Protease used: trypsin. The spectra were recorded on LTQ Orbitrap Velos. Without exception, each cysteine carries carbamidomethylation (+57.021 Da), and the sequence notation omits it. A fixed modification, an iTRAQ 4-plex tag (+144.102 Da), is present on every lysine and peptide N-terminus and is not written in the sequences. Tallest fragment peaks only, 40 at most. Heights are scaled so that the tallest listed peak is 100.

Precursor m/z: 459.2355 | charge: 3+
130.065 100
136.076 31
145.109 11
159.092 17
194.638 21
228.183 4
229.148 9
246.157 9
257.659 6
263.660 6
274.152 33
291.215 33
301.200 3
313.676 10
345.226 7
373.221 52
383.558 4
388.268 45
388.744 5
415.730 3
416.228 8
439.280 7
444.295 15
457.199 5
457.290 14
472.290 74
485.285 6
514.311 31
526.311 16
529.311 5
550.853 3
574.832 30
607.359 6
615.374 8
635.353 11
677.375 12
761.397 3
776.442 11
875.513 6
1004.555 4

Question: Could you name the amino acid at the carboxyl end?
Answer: Lysine (K)

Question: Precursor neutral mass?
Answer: Evaluating 3 × (m/z − 1.00728) gives 1374.685 Da.

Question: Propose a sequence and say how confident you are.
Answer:
  EVVYWS[Phospho]PK (prob. 0.99)

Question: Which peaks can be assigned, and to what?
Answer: 136.076 = Y immonium; 145.109 = intact tag; 159.092 = W immonium; 194.638 = y2++; 229.148 = y3-H3PO4++; 246.157 = a1; 274.152 = b1; 291.215 = y1; 345.226 = a2; 373.221 = b2; 388.268 = y2; 444.295 = a3; 457.290 = y3-H3PO4; 472.290 = b3; 607.359 = a4; 635.353 = b4

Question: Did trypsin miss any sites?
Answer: None were missed.

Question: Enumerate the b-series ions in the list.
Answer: b1, b2, b3 and b4.

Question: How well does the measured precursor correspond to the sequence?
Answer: Theory gives m/z 459.2349; the error is then +1.3 ppm.